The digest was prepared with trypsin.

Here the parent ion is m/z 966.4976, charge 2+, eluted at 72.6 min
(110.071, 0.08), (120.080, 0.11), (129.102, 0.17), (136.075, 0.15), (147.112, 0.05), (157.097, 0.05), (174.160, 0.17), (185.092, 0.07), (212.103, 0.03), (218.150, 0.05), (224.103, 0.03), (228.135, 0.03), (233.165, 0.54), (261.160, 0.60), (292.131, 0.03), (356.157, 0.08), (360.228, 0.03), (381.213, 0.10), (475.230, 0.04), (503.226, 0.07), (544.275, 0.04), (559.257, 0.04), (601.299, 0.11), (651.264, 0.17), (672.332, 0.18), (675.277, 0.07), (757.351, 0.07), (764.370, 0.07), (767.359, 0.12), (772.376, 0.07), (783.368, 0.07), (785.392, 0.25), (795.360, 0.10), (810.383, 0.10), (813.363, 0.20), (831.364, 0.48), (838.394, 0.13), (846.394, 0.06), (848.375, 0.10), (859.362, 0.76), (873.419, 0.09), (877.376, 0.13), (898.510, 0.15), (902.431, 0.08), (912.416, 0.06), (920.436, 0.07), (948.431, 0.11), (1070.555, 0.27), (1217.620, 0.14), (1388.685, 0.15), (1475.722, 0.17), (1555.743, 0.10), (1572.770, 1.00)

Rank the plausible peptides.
FIVPSGNFGDILAGYYAK
Confidence: confident, 99%

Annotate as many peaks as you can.
- y1+ +K, 147.112
- y2+ +A, 218.150
- y3+ +Y, 381.213
- y4+ +Y, 544.275
- y5+ +G, 601.299
- y6+ +A, 672.332
- y8+ +IL, 898.510
- y10+ +GD, 1070.555
- y11+ +F, 1217.620
- y13+ +GN, 1388.685
- y14+ +S, 1475.722
- y15+ +P, 1572.770
- b2+ +FI, 261.160
- b3+ +V, 360.228
- y1-H2O+, 129.102
- y15-NH3+, 1555.743
- a2+, 233.165
- int. PS-CO, 157.097
- int. PS, 185.092
- int. AGY, 292.131
- int. PSGN, 356.157
- int. PSGNF, 503.226
- immonium F, 120.080
- immonium Y, 136.075

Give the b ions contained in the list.
b2 and b3.

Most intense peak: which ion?
Identity of m/z 1572.770: y15+ - the last 15 residues (PSGNFGDILAGYYAK), charge 1+.

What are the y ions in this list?
y1, y2, y3, y4, y5, y6, y8, y10, y11, y13, y14 and y15.

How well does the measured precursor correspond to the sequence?
That is an error of -1.2 ppm, since the calculated m/z is 966.4987.